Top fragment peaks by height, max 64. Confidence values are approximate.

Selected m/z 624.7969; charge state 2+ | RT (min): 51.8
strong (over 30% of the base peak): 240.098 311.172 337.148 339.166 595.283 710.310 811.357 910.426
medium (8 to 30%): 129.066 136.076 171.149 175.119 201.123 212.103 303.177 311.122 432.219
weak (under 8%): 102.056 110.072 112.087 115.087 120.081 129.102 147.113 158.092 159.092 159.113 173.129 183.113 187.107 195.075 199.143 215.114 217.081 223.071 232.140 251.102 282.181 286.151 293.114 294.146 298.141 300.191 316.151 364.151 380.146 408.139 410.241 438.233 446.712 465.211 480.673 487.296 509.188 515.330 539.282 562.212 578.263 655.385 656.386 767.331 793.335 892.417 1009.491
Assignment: (-17.03)-QQVVTDYEAGR
How sure: almost certain, 99%
Mods: cyclisation to pyroglutamate on the N-terminus | Error: +0.8 ppm | Explained intensity: 81% | Cleavages seen: 9 of 10 | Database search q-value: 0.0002 | Protein's organism: Drosophila melanogaster | Neutral mass: 1247.579 Da | Order not shown by the fragments: Q1-Q2
What each peak is:
imm E	102.056
imm R-NH3	112.087
AG internal	129.066
imm Y	136.076
y1-NH3	158.092
VV-CO internal	171.149
VT-CO internal	173.129
y1	175.119
VT-H2O internal	183.113
VV internal	199.143
VT internal	201.123
a2	212.103
y2-NH3	215.114
TD internal	217.081
b2-NH3	223.071
y2	232.140
b2	240.098
VVT-H2O internal	282.181
y3-NH3	286.151
YE internal	293.114
VTD-H2O internal	298.141
VVT internal	300.191
y3	303.177
a3	311.172
VTD internal	316.151
b3	339.166
YEA internal	364.151
TDY internal	380.146
DYE internal	408.139
a4	410.241
y4	432.219
b4	438.233
y8-H2O²⁺	446.712
TDYE internal	509.188
b5	539.282
y5	595.283
y6	710.310
y7	811.357
y8-H2O	892.417
y8	910.426
y9	1009.491

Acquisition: Organism(s): Drosophila melanogaster. Digestion of the proteins employed trypsin. The mass spectrometer used was Q Exactive, with HCD as the fragmentation method.